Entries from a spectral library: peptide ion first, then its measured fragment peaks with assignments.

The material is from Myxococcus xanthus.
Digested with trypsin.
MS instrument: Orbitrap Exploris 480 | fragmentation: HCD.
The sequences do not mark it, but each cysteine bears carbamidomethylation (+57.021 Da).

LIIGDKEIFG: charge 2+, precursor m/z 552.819
(258.144, 2%)
(261.160, 4%)
(283.141, 7%)
(284.125, 3%)
(284.198, 2%) <internal-IIG>
(286.141, 4%) <internal-IGD>
(295.239, 2%)
(301.151, 10%) <internal-GDK>
(303.166, 1%)
(314.686, 2%)
(334.672, 2%)
(340.261, 4%) <b3>
(353.220, 2%) <internal-KEI-H2O>
(365.711, 2%)
(367.158, 2%)
(371.230, 7%) <internal-KEI>
(373.174, 2%) <internal-DKE>
(379.210, 1%)
(385.172, 2%)
(388.224, 7%)
(390.203, 3%) <internal-EIF>
(396.226, 3%)
(402.221, 2%)
(405.761, 1%)
(412.180, 8%)
(414.235, 18%) <internal-IGDK>
(414.298, 2%)
(417.244, 2%)
(427.770, 3%)
(430.194, 17%) <internal-GDKE>
(439.737, 5%) <y8(2+)>
(454.291, 5%)
(460.238, 3%)
(480.248, 2%)
(486.259, 4%) <internal-DKEI>
(498.259, 3%)
(500.273, 2%)
(502.816, 3%)
(512.310, 2%) <b5>
(515.281, 8%)
(518.299, 3%) <internal-KEIF>
(525.267, 18%)
(527.321, 2%)
(543.170, 2%)
(543.278, 72%)
(561.302, 2%)
(571.275, 1%)
(577.265, 2%)
(589.298, 5%)
(593.328, 6%) <y5>
(611.345, 4%)
(620.355, 2%)
(628.368, 15%)
(633.329, 2%)
(638.354, 6%)
(640.404, 4%) <b6>
(641.394, 1%)
(645.332, 3%)
(646.353, 2%)
(656.362, 94%)
(658.343, 2%)
(662.350, 8%)
(668.338, 7%)
(669.343, 9%)
(672.341, 3%)
(676.307, 1%)
(690.345, 23%) <y6-H2O>
(693.367, 3%)
(708.358, 9%) <y6>
(736.362, 8%)
(741.451, 3%) <a7>
(751.439, 5%) <b7-H2O>
(758.413, 2%)
(765.378, 52%) <y7>
(765.560, 1%)
(769.445, 37%) <b7>
(775.438, 7%)
(776.427, 4%)
(777.413, 2%)
(782.429, 2%)
(785.420, 3%)
(803.430, 45%)
(803.621, 2%)
(806.420, 2%)
(810.524, 2%)
(822.417, 3%)
(823.392, 14%)
(854.536, 4%) <a8>
(860.457, 3%) <y8-H2O>
(878.294, 1%)
(878.462, 100%) <y8>
(882.530, 40%) <b8>
(896.517, 2%)
(907.573, 8%)
(916.518, 5%)
(919.486, 3%)
(933.488, 2%)
(936.470, 5%)
(991.554, 6%) <y9>
(992.533, 2%)
Match confidence: 0.99

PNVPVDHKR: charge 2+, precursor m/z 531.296
(253.639, 11%)
(258.108, 3%)
(266.150, 3%)
(272.172, 3%)
(273.134, 2%)
(283.176, 6%) <a3>
(293.161, 2%) <b3-H2O>
(301.127, 1%)
(303.214, 2%) <y2>
(311.172, 33%) <b3>
(313.187, 5%)
(317.219, 1%)
(322.188, 2%)
(355.123, 3%)
(356.109, 3%)
(367.207, 2%) <y6-H2O(2+)>
(373.134, 2%)
(376.214, 10%) <y6(2+)>
(397.219, 1%)
(400.227, 1%)
(409.221, 5%)
(416.742, 2%) <y7-H2O(2+)>
(421.694, 1%)
(422.183, 2%)
(425.748, 4%) <y7(2+)>
(430.698, 26%)
(439.702, 4%)
(440.273, 15%) <y3>
(444.175, 1%)
(466.705, 1%)
(473.281, 1%)
(474.259, 2%) <y8-NH3(2+)>
(482.770, 2%) <y8(2+)>
(488.258, 2%)
(489.245, 3%)
(503.262, 2%)
(506.272, 66%)
(514.268, 3%)
(515.763, 1%)
(522.291, 5%) <p-H2O(2+)>
(522.786, 7%) <p-NH3(2+)>
(555.299, 4%) <y4>
(577.310, 2%) <internal-PVDHK>
(585.310, 2%)
(621.299, 13%)
(622.313, 3%)
(632.369, 1%)
(633.321, 2%)
(654.367, 5%) <y5>
(732.329, 2%)
(733.417, 4%) <y6-H2O>
(734.401, 4%) <y6-NH3>
(747.375, 2%)
(750.341, 23%)
(751.421, 100%) <y6>
(760.425, 2%)
(775.443, 1%)
(832.480, 3%) <y7-H2O>
(850.488, 13%) <y7>
(860.407, 2%)
(861.371, 9%)
(868.418, 1%)
(878.400, 22%)
(887.477, 1%) <b8>
(888.424, 1%)
(914.399, 2%)
(923.477, 1%)
(932.409, 1%)
(947.517, 1%)
(949.437, 14%)
(964.533, 9%) <y8>
(975.497, 3%)
Match confidence: 0.99